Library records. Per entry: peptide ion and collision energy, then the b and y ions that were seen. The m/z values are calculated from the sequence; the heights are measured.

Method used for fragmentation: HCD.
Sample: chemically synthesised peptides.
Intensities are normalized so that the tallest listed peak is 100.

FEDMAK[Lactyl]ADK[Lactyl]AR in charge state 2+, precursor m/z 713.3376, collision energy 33
175.119 20 = y1; 246.156 9 = y2; 277.118 33 = b2; 392.145 83 = b3; 416.730 5 = y6^2; 446.272 40 = y3; 452.248 3 = y7^2; 517.769 1 = y8^2; 523.186 9 = b4; 561.299 35 = y4;
594.223 4 = b5; 632.336 96 = y5; 794.339 1 = b6; 832.452 91 = y6; 903.489 100 = y7; 1034.530 41 = y8; 1149.557 94 = y9; 1278.599 11 = y10

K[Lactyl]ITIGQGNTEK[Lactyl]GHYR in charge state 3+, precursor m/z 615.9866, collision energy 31
175.119 41 = y1; 238.124 2 = y3^2; 264.673 1 = b4^2; 314.207 64 = b2; 338.182 69 = y2; 357.213 10 = b6^2; 366.693 16 = y5^2; 385.724 1 = b7^2; 415.255 60 = b3; 475.241 29 = y3;
481.738 6 = y7^2; 493.269 2 = b9^2; 528.339 6 = b4; 532.263 78 = y4; 538.760 1 = y8^2; 567.270 24 = y9^2; 585.361 2 = b5; 631.300 11 = y10^2; 659.810 100 = y11^2; 713.419 2 = b6;
716.352 32 = y12^2; 732.379 50 = y5; 766.876 67 = y13^2; 770.441 1 = b7; 823.418 9 = y14^2; 861.421 23 = y6; 962.469 35 = y7; 985.531 3 = b9; 1076.512 22 = y8; 1133.533 46 = y9;
1261.592 11 = y10; 1318.613 41 = y11

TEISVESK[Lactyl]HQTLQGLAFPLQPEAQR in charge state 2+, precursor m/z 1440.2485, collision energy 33
175.119 15 = y1; 231.098 12 = b2; 344.182 5 = b3; 374.215 10 = y3; 600.310 69 = y5; 728.369 26 = y6; 841.453 8 = y7; 938.505 100 = y8; 967.516 8 = y17^2; 1083.532 9 = b9;
1085.574 32 = y9; 1156.611 39 = y10; 1211.590 19 = b10; 1269.695 8 = y11; 1312.638 12 = b11; 1326.716 34 = y12; 1454.775 23 = y13; 1567.859 21 = y14; 1668.907 23 = y15; 1794.923 8 = b16;
1796.965 22 = y16; 1934.024 17 = y17

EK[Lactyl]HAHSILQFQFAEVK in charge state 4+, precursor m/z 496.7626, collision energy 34
147.113 66 = y1; 246.181 60 = y2; 381.680 24 = b6^2; 438.222 65 = b7^2; 446.261 49 = y4; 494.764 53 = b8^2; 558.793 43 = b9^2; 593.329 100 = y5; 655.361 14 = y11^2; 721.388 15 = y6;
762.353 23 = b6; 875.437 30 = b7; 988.521 39 = b8; 1116.580 17 = b9

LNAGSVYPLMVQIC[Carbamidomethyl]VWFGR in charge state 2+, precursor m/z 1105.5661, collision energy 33
175.119 10 = y1; 228.134 40 = b2; 356.193 5 = b4; 443.225 62 = b5; 542.293 57 = b6; 664.357 15 = y5; 705.357 31 = b7; 753.391 39 = y12^2; 884.457 13 = y14^2; 1049.024 15 = y18^2;
1505.776 100 = y12; 1668.839 64 = y13; 1767.907 8 = y14

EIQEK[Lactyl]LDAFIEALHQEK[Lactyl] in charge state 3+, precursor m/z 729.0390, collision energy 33
110.071 3 = y1^2; 219.134 6 = y1; 243.134 5 = b2; 350.679 1 = b5^2; 371.193 100 = b3; 464.735 1 = b7^2; 476.235 2 = y3; 613.294 7 = y4; 629.327 1 = y10^2; 700.351 4 = b5;
726.378 6 = y5; 797.415 7 = y6; 813.435 2 = b6; 926.458 13 = y7; 928.462 4 = b7; 999.499 4 = b8; 1039.542 6 = y8; 1146.568 2 = b9; 1186.610 1 = y9

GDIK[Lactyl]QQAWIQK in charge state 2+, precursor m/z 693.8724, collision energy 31
147.113 45 = y1; 173.056 8 = b2; 275.171 47 = y2; 286.140 35 = b3; 388.255 53 = y3; 486.256 43 = b4; 551.306 15 = y8^2; 556.790 2 = b9^2; 574.335 38 = y4; 614.314 6 = b5;
645.372 55 = y5; 742.373 10 = b6; 773.430 49 = y6; 813.410 10 = b7; 901.489 100 = y7; 999.489 2 = b8; 1101.605 42 = y8; 1112.573 3 = b9

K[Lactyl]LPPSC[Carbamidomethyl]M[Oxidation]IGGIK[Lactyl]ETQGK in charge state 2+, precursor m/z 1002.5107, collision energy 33
147.113 99 = y1; 204.134 93 = y2; 314.207 27 = b2; 332.193 71 = y3; 433.241 100 = y4; 562.283 53 = y5

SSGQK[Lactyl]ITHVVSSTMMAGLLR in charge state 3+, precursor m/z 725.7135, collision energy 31
175.071 50 = b2; 175.119 50 = y1; 232.093 3 = b3; 288.203 11 = y2; 360.151 12 = b4; 396.217 7 = y7^2; 401.287 2 = y3; 456.233 19 = b8^2; 458.309 57 = y4; 505.767 15 = b9^2;
529.346 64 = y5; 555.301 8 = b10^2; 560.267 2 = b5; 660.386 100 = y6; 673.352 5 = b6; 701.371 14 = y13^2; 751.895 31 = y14^2; 791.427 60 = y7; 808.437 28 = y15^2; 892.474 23 = y8;
908.495 32 = y16^2; 911.458 10 = b8; 979.506 23 = y9; 1001.035 38 = y18^2; 1010.527 8 = b9; 1066.538 76 = y10; 1109.595 16 = b10; 1165.607 59 = y11; 1264.675 29 = y12; 1384.707 6 = b13;
1515.747 2 = b14; 1615.866 3 = y15

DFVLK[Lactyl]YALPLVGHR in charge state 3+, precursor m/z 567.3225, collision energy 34
175.119 14 = y1; 234.638 1 = y4^2; 263.103 38 = b2; 312.178 2 = y2; 339.706 20 = y6^2; 362.171 16 = b3; 369.199 18 = y3; 396.248 2 = y7^2; 468.268 26 = y4; 475.255 3 = b4;
513.298 1 = y9^2; 581.352 12 = y5; 613.356 3 = y10^2; 675.371 5 = b5; 678.405 100 = y6; 791.489 15 = y7; 838.435 2 = b6; 862.526 25 = y8; 909.472 2 = b7; 1025.589 36 = y9;
1225.705 4 = y10

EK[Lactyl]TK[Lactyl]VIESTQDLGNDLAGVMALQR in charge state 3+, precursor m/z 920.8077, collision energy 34
175.119 40 = y1; 303.178 21 = y2; 330.166 22 = b2; 416.262 15 = y3; 431.214 8 = b3; 487.299 26 = y4; 530.282 4 = b8^2; 618.339 48 = y5; 631.330 15 = b4; 717.408 12 = y6;
730.398 32 = b5; 774.429 100 = y7; 843.482 16 = b6; 845.466 80 = y8; 958.550 26 = y9; 972.525 11 = b7; 1073.577 20 = y10; 1187.620 19 = y11; 1244.642 49 = y12; 1357.726 9 = y13;
1403.690 5 = b11; 1472.753 10 = y14

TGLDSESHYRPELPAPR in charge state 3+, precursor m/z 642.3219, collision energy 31
159.076 26 = b2; 175.119 100 = y1; 343.209 4 = y3; 387.187 11 = b4; 549.806 3 = y9^2; 553.346 9 = y5; 573.762 6 = b10^2; 618.336 11 = y10^2; 622.289 4 = b11^2; 661.852 27 = y11^2;
726.373 9 = y12^2; 769.889 62 = y13^2; 779.441 11 = y7; 827.397 49 = b15^2; 827.403 49 = y14^2; 883.945 29 = y15^2; 912.455 41 = y16^2; 990.416 6 = b9